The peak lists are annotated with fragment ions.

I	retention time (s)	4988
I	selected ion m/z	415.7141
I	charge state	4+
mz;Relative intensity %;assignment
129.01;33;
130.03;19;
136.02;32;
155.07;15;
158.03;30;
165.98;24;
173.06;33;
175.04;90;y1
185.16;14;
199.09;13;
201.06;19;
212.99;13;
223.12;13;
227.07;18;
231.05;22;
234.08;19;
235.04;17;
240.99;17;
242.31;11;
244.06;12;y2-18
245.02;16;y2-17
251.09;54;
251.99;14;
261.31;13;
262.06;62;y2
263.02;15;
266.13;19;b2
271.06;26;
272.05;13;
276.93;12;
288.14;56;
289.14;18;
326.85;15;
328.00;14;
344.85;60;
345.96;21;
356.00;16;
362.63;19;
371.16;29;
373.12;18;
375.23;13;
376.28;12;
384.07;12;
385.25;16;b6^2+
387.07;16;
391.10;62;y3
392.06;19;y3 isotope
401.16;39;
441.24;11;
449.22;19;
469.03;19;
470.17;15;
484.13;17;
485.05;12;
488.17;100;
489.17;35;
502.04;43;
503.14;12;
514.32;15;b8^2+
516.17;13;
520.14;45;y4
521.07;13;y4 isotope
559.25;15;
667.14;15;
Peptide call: KHKDFLEELEESR
Chance of being right: 99%
Modified residues: none | Calculated monoisotopic mass: 1658.8264 Da | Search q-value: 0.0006 | Protein: Spectrin beta chain, erythrocytic (SPTB, P11277) | Precursor neutral mass: 1658.827 Da

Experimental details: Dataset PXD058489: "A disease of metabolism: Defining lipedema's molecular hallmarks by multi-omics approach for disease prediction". The sample is from Homo sapiens. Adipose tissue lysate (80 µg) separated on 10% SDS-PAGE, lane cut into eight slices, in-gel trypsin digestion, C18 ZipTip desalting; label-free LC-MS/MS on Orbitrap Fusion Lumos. Experimental condition: run type: fraction series; material: subcutaneous adipose tissue; fraction: gel slice 1. The digesting enzyme was trypsin. Measured on Orbitrap Fusion Lumos. Fragment tolerance: 0.5 m/z.